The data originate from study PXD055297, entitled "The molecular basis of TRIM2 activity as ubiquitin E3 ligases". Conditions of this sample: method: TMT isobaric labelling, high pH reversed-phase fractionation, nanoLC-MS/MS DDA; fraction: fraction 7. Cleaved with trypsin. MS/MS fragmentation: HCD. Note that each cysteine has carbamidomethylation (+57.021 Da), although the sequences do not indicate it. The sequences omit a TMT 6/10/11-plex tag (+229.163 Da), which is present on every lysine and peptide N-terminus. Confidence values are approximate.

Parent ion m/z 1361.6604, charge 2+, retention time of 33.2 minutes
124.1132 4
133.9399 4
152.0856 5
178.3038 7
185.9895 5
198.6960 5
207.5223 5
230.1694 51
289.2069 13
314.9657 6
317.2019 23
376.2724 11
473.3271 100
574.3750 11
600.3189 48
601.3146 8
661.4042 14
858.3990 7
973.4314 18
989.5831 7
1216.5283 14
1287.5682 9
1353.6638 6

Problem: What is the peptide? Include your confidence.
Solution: SPADSGNDQDANGTSSSQLSTPK 0.99

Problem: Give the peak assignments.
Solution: 230.1694 -> cleaved tag; 289.2069 -> a1; 317.2019 -> b1; 376.2724 -> y1; 473.3271 -> y2; 574.3750 -> y3; 600.3189 -> b4; 661.4042 -> y4; 973.4314 -> b8; 989.5831 -> y7; 1216.5283 -> b10; 1287.5682 -> b11

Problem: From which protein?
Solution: Neuronal migration protein doublecortin (DCX, O43602, Homo sapiens), residues 306 to 328 (other genes whose proteins hold it: 1).

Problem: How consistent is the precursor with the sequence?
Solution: The expected m/z is 1361.6620, making the error -1.2 ppm.

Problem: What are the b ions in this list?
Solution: b1, b4, b8, b10 and b11.

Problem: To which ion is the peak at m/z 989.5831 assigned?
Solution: That's y7 at m/z 989.5831, in other words the last 7 residues (SQLSTPK), charge 1+.